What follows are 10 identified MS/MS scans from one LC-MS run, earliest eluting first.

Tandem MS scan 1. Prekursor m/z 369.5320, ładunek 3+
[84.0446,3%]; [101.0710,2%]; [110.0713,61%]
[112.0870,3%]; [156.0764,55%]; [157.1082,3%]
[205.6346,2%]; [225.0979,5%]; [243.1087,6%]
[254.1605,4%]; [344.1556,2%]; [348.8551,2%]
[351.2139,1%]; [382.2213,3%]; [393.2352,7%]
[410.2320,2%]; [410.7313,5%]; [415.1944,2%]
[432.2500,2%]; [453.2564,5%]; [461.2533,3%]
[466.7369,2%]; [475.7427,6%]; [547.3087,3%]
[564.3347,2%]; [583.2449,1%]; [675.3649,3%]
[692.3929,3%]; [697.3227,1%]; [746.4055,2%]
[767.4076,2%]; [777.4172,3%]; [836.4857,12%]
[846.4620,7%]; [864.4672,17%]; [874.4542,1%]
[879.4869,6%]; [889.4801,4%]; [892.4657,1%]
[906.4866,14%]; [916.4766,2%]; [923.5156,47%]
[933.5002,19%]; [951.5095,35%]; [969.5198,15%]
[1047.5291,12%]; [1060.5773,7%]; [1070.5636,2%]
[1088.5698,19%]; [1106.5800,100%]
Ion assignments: 84.0446 [Imm-Q-NH3]; 101.0710 [Imm-Q]; 110.0713 [Imm-H]; 112.0870 [Imm-R-NH3]; 156.0764 [y1]; 205.6346 [b3^2+]; 225.0979 [y2-H2O]; 243.1087 [y2]; 254.1605 [b2]; 344.1556 [y3]; 351.2139 [int. PRP]; 382.2213 [b7^2+]; 393.2352 [b3-NH3]; 415.1944 [y4]; 466.7369 [y9-H2O^2+]; 475.7427 [y9^2+]; 547.3087 [b5-NH3]; 564.3347 [b5]; 583.2449 [y6-NH3]; 675.3649 [b6-NH3]; 692.3929 [b6]; 697.3227 [y7]; 746.4055 [b7-NH3]; 846.4620 [b8-H2O]; 923.5156 [a9]; 933.5002 [b9-H2O]; 951.5095 [b9]; 1106.5800 [precursor]
Possible sequences:
#1 RPRPGQATSH (prob. 0.99)
Molecular formula: C45H75N19O14
Residues whose order the peaks leave open: P4-G5

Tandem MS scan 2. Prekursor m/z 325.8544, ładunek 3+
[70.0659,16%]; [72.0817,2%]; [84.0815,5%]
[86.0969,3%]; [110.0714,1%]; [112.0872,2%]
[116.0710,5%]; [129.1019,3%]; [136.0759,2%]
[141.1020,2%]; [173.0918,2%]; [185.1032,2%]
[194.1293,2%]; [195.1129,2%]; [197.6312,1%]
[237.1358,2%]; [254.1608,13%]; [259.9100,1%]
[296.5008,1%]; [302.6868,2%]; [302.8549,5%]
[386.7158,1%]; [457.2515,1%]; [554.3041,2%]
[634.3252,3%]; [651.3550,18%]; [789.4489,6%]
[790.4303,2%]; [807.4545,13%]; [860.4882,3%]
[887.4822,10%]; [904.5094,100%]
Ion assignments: 70.0659 [Imm-P]; 112.0872 [Imm-R-NH3]; 116.0710 [y1]; 141.1020 [a2]; 173.0918 [y2]; 195.1129 [int. PP]; 254.1608 [int. PR]; 457.2515 [y4]; 554.3041 [y5]; 634.3252 [y6-NH3]; 651.3550 [y6]; 790.4303 [y7-NH3]; 807.4545 [y7]; 860.4882 [b8]; 887.4822 [y8-NH3]; 904.5094 [y8]
Possible sequences:
#1 APRPPRQGP (prob. 0.99)
Molecular formula: C42H70N16O11
Residues whose order the peaks leave open: R6-Q7

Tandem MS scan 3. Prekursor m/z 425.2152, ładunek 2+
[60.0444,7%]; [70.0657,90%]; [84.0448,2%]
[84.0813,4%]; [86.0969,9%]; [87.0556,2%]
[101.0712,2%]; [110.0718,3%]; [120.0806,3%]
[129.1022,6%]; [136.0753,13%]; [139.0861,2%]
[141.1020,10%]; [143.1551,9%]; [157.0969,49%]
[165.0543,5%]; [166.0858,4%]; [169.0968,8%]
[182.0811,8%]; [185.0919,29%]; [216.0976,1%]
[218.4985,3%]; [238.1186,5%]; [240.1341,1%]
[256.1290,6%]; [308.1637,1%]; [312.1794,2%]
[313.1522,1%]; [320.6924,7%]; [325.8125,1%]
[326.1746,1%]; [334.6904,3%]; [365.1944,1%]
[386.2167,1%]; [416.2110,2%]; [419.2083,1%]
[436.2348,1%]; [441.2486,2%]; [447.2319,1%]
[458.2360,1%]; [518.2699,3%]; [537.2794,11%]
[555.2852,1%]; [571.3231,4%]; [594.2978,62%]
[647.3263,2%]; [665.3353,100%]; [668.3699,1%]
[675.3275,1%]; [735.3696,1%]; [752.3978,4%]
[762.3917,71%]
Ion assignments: 60.0444 [a1]; 70.0657 [Imm-P]; 120.0806 [Imm-F]; 141.1020 [int. PA-CO]; 157.0969 [a2]; 166.0858 [y1]; 169.0968 [int. PA]; 185.0919 [b2]; 238.1186 [b3-H2O]; 256.1290 [b3]; 313.1522 [b4]; 386.2167 [int. AGTR]; 416.2110 [precursor-H2O^2+]; 419.2083 [y4-NH3]; 436.2348 [y4]; 537.2794 [y5]; 594.2978 [y6]; 647.3263 [y7-H2O]; 665.3353 [y7]; 762.3917 [y8]
Possible sequences:
#1 SPAGTRGGF (prob. 0.99)
Molecular formula: C36H56N12O12
Residues whose order the peaks leave open: R6-G8

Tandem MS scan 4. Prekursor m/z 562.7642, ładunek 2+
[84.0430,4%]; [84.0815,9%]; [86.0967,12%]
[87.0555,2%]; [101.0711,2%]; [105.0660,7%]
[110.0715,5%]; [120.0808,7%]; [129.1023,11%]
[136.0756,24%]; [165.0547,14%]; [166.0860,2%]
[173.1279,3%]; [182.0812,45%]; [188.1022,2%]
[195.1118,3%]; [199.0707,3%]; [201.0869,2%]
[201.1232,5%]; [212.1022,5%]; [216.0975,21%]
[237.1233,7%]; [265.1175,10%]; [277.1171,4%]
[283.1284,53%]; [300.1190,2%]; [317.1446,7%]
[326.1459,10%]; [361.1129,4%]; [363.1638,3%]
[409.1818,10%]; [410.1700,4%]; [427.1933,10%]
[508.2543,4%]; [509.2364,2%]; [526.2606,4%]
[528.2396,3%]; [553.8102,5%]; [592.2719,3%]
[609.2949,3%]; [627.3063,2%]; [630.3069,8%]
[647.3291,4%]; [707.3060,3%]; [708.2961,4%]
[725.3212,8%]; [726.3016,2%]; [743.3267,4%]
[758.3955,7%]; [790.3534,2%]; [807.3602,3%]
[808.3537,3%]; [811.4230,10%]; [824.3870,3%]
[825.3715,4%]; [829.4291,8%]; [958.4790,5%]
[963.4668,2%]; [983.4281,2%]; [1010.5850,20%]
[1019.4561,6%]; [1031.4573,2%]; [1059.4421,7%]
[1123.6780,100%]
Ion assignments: 84.0430 [Imm-Q-NH3]; 87.0555 [Imm-N]; 101.0711 [Imm-Q]; 136.0756 [Imm-Y]; 182.0812 [y1]; 188.1022 [a2]; 199.0707 [b2-NH3]; 216.0975 [b2]; 265.1175 [y2-H2O]; 283.1284 [y2]; 300.1190 [b3-NH3]; 317.1446 [b3]; 326.1459 [int. PNN]; 427.1933 [int. TPNN]; 526.2606 [int. PNNTV]; 528.2396 [b5]; 627.3063 [int. PNNTVT]; 725.3212 [b7-H2O]; 726.3016 [b7-NH3]; 743.3267 [b7]; 824.3870 [b8-H2O]; 825.3715 [b8-NH3]
Possible sequences:
#1 SQTPNNTVTY (prob. 0.99)
Molecular formula: C47H73N13O19
Residues whose order the peaks leave open: S1-Q2, P4-N5, N6-T7

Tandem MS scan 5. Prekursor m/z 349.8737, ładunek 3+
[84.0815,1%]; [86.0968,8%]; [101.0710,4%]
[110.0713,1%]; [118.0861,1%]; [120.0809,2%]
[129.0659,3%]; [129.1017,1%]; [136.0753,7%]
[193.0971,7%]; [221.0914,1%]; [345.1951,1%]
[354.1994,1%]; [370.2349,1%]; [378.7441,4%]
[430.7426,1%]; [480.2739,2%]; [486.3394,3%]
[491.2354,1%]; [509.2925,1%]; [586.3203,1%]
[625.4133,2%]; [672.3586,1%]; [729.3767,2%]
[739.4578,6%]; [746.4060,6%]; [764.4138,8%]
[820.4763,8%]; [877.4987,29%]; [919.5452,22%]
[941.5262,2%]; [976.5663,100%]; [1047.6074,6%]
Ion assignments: 86.0968 [Imm-L/I]; 101.0710 [a2]; 118.0861 [y1]; 129.0659 [b2]; 136.0753 [Imm-Y]; 193.0971 [int. GY-CO]; 221.0914 [int. GY]; 370.2349 [y6-NH3^2+]; 378.7441 [y6^2+]; 480.2739 [y8-NH3^2+]; 486.3394 [y4]; 491.2354 [int. GYNR]; 625.4133 [y5-NH3]; 739.4578 [y6-NH3]; 919.5452 [y7]; 976.5663 [y8]; 1047.6074 [precursor]
Possible sequences:
#1 AGYNRVRIV (prob. 0.99)
Molecular formula: C46H78N16O12
Residues whose order the peaks leave open: N4-R5, V6-I8

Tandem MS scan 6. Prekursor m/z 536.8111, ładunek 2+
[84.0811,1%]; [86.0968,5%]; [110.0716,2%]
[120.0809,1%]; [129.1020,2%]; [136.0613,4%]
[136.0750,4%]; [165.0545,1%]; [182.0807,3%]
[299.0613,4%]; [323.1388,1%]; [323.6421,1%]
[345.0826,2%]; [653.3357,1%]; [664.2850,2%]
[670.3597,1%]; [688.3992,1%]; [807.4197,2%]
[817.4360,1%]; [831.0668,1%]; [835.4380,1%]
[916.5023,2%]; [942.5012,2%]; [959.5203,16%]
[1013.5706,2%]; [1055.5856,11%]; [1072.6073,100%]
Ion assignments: 86.0968 [Imm-L/I]; 653.3357 [b5-NH3]; 670.3597 [b5]; 688.3992 [y6]; 817.4360 [y7]; 916.5023 [y8]; 1072.6073 [precursor]
Possible sequences:
#1 RVEERLSAL (prob. 0.90)
Molecular formula: C45H81N15O15
Residues whose order the peaks leave open: E4-R5, L6-L9

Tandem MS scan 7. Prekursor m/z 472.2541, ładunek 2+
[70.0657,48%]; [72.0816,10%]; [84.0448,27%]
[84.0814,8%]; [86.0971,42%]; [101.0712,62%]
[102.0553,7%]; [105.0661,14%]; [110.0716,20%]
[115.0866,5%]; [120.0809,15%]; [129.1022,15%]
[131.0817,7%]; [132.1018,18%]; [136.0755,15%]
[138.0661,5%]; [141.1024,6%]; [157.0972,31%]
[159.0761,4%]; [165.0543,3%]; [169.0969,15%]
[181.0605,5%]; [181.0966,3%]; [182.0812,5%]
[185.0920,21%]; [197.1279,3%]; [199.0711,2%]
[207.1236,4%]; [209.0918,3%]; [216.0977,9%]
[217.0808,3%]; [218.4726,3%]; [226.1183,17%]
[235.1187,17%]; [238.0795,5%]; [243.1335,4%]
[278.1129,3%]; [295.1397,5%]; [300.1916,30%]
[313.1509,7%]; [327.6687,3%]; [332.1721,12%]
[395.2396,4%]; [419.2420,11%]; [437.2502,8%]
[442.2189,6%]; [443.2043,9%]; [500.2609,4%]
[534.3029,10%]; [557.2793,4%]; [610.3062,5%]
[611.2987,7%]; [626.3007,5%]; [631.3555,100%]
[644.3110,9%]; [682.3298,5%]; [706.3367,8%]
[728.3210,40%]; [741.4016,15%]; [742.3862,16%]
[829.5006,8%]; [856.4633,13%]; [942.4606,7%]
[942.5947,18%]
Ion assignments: 70.0657 [Imm-P]; 84.0448 [Imm-Q-NH3]; 86.0971 [Imm-L/I]; 101.0712 [Imm-Q]; 110.0716 [Imm-H]; 132.1018 [y1]; 141.1024 [int. PA-CO]; 157.0972 [a2]; 169.0969 [int. PA]; 185.0920 [b2]; 207.1236 [int. PH-CO]; 226.1183 [int. PQ]; 235.1187 [int. PH]; 295.1397 [b3-H2O]; 300.1916 [y3]; 313.1509 [b3]; 332.1721 [int. PPH]; 419.2420 [y4-H2O]; 437.2502 [y4]; 500.2609 [int. PPHPA]; 534.3029 [y5]; 557.2793 [int. PQPPH]; 626.3007 [b6-H2O]; 631.3555 [y6]; 644.3110 [b6]; 742.3862 [y7-NH3]; 856.4633 [y8]
Possible sequences:
#1 SPQPPHPAL (prob. 0.99)
Molecular formula: C43H66N12O12
Residues whose order the peaks leave open: P7-A8

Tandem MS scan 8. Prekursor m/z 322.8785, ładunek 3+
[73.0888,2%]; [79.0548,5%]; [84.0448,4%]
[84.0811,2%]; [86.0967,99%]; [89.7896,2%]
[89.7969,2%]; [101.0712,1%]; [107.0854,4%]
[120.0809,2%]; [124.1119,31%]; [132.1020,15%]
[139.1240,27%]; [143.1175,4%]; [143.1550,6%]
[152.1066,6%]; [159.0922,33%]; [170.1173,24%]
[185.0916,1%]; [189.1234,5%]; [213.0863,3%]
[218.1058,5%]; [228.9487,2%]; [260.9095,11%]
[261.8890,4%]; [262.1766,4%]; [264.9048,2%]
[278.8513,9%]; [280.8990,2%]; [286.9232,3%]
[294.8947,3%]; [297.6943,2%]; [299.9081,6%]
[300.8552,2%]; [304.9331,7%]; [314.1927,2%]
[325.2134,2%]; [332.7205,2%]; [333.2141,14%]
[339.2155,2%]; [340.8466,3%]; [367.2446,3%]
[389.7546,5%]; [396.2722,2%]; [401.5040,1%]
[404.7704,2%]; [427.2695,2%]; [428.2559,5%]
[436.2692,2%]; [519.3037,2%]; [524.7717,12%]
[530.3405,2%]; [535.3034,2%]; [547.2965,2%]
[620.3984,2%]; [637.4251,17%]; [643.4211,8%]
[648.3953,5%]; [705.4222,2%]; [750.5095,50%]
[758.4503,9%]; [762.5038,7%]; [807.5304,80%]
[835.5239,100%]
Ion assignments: 86.0967 [Imm-L/I]; 132.1020 [y1]; 189.1234 [y2]; 262.1766 [b4^2+]; 297.6943 [b5^2+]; 333.2141 [b6^2+]; 367.2446 [b3]; 389.7546 [b7^2+]; 427.2695 [y8^2+]; 648.3953 [b6-NH3]; 807.5304 [a8]; 835.5239 [b8]
Possible sequences:
#1 LPRRAALGL (prob. 0.95)
Molecular formula: C43H79N15O10
Residues whose order the peaks leave open: P2-R3

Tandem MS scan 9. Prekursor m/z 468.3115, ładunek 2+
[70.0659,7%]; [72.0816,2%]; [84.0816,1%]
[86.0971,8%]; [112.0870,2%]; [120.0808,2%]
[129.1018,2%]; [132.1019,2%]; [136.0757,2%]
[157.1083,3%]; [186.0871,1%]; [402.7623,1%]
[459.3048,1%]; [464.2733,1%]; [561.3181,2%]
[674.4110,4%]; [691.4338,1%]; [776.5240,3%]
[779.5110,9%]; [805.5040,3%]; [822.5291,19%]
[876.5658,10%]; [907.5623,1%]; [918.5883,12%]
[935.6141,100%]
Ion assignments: 70.0659 [Imm-P]; 86.0971 [Imm-L/I]; 112.0870 [Imm-R-NH3]; 132.1019 [y1]; 402.7623 [b7^2+]; 459.3048 [precursor-H2O^2+]; 464.2733 [b4-NH3]; 561.3181 [b5-NH3]; 674.4110 [b6-NH3]; 691.4338 [b6]; 779.5110 [y7]; 935.6141 [precursor]
Possible sequences:
#1 RPARPLLL (prob. 0.90)
Molecular formula: C43H78N14O9
Residues whose order the peaks leave open: P2-L6

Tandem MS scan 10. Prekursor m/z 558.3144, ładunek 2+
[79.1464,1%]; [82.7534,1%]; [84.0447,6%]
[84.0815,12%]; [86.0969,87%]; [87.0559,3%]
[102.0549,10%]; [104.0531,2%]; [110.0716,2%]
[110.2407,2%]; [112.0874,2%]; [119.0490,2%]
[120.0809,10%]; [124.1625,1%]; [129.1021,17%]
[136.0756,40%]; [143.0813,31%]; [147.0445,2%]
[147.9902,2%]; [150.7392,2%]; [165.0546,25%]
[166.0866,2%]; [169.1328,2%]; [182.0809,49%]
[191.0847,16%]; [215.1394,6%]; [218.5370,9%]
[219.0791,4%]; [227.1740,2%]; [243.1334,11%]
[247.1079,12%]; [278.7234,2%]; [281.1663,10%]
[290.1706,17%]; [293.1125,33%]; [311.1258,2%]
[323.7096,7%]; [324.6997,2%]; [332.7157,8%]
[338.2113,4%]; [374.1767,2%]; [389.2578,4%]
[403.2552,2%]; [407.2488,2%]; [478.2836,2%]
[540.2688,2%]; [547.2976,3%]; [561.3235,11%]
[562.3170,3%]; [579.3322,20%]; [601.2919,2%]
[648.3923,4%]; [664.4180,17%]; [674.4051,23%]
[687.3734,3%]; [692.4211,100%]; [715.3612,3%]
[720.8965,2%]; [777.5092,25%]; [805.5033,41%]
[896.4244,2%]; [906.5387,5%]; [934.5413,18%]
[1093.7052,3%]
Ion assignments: 84.0447 [Imm-E-H2O]; 86.0969 [Imm-L/I]; 102.0549 [Imm-E]; 110.0716 [Imm-H]; 112.0874 [Imm-R-NH3]; 136.0756 [Imm-Y]; 182.0809 [y1]; 215.1394 [int. TL]; 227.1740 [int. LL]; 243.1334 [int. LE]; 281.1663 [b5-H2O^2+]; 290.1706 [b5^2+]; 293.1125 [y2-H2O]; 311.1258 [y2]; 403.2552 [b7^2+]; 407.2488 [b3]; 478.2836 [b4]; 561.3235 [b5-H2O]; 562.3170 [b5-NH3]; 579.3322 [b5]; 674.4051 [b6-H2O]; 692.4211 [b6]; 777.5092 [a7]; 805.5033 [b7]; 934.5413 [b8]
Possible sequences:
#1 RIHATLLEY (prob. 0.99)
Molecular formula: C51H82N14O14
Residues whose order the peaks leave open: R1-H3

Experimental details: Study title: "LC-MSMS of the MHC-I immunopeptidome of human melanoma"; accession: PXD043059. The sample derives from Homo sapiens. Experimental condition: extract: MHC class I immunoprecipitated peptides. The spectra come from peptides that were not subjected to protease digestion. Instrument of acquisition: orbitrap.